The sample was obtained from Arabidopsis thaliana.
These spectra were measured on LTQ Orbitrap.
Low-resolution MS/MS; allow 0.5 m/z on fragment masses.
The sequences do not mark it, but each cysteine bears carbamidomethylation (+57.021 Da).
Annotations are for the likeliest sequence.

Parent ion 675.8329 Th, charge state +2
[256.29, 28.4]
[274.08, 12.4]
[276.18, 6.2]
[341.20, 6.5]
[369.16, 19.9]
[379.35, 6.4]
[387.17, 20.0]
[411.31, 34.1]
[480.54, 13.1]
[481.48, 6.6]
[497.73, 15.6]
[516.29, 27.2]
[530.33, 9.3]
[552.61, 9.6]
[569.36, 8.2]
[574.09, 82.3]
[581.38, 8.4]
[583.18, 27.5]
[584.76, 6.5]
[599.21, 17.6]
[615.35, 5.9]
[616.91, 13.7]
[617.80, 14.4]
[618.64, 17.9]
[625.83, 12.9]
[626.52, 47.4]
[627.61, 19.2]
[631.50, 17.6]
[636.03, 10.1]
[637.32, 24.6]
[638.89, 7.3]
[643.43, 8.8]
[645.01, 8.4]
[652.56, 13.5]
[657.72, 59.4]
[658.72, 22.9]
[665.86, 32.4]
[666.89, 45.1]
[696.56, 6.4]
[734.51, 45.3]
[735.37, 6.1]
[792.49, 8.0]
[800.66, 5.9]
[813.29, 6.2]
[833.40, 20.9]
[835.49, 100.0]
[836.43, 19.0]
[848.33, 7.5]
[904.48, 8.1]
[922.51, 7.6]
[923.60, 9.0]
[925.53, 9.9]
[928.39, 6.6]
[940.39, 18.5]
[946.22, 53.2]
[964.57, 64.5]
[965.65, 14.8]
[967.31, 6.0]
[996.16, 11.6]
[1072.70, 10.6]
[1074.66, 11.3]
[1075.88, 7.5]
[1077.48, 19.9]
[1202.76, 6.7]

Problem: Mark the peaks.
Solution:
* 411.31 = y3+ +S[Phospho]PK
* 637.32 = y5+ +IL
* 734.51 = y6+ +P
* 835.49 = y7+ +T
* 964.57 = y8+ +E
* 1077.48 = y9+ +L
* 583.18 = y10++ +S
* 618.64 = y11++ +A
* 274.08 = b3+ +DAS
* 387.17 = b4+ +L
* 516.29 = b5+ +E
* 940.39 = b9+
* 574.09 = y10-H2O++
* 569.36 = y11-H3PO4++
* 256.29 = b3-H2O+
* 369.16 = b4-H2O+
* 599.21 = b6-H2O+
* 696.56 = b7-H2O+
* 922.51 = b9-H2O+
* 626.52 = precursor-H3PO4++
* 666.89 = precursor-H2O++
* 735.37 = y6+ isotope
* 836.43 = y7+ isotope
* 965.65 = y8+ isotope

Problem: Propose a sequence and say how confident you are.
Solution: DASLETPILS[Phospho]PK, probability 99%

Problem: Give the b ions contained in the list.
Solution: b3, b4, b5 and b9.

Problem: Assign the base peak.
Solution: What appears at m/z 835.49 is y7+, namely the last 7 residues (TPILSPK), charge 1+.